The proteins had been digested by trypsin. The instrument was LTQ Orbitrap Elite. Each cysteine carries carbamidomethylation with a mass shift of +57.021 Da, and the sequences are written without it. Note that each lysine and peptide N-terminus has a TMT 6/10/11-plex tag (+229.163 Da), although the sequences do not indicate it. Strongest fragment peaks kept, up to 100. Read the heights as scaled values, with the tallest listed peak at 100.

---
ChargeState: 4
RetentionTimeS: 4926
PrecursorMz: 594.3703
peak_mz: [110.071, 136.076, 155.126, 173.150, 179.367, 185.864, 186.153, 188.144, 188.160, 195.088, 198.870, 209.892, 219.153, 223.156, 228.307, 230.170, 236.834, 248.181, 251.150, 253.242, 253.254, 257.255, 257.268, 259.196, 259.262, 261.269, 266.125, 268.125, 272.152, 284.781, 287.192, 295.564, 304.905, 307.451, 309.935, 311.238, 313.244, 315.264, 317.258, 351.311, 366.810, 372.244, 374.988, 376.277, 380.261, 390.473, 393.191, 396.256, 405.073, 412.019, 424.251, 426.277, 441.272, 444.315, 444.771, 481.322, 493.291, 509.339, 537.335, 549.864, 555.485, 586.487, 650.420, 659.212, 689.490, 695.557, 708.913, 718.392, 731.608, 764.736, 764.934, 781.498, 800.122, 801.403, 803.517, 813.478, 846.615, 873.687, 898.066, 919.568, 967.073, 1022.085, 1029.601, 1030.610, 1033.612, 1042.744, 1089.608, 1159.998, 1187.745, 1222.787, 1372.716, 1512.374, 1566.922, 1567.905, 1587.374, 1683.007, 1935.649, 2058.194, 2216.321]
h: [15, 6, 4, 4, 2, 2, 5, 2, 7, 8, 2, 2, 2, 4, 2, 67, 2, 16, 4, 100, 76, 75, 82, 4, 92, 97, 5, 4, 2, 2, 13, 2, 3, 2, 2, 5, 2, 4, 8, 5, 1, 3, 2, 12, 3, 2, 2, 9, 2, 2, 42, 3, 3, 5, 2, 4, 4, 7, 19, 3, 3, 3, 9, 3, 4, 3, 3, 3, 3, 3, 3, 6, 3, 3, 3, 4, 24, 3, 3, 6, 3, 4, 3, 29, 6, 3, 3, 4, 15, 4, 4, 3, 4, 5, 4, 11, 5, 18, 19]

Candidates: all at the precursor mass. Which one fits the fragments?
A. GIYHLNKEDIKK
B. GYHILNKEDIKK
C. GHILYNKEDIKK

Choose C, GHILYNKEDIKK. How many b and y ions match? 7 for A, 7 for B and 11 for C.

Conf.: high, 90%
What each peak is: 110.071 Imm-H; 136.076 Imm-Y; 230.170 whole tag; 259.196 a1; 287.192 b1; 376.277 y1; 396.256 a2; 424.251 b2; 481.322 y4++; 509.339 a3; 537.335 b3; 650.420 b4; 764.934 b9++; 781.498 y7++; 813.478 b5; 846.615 y3; 919.568 y9++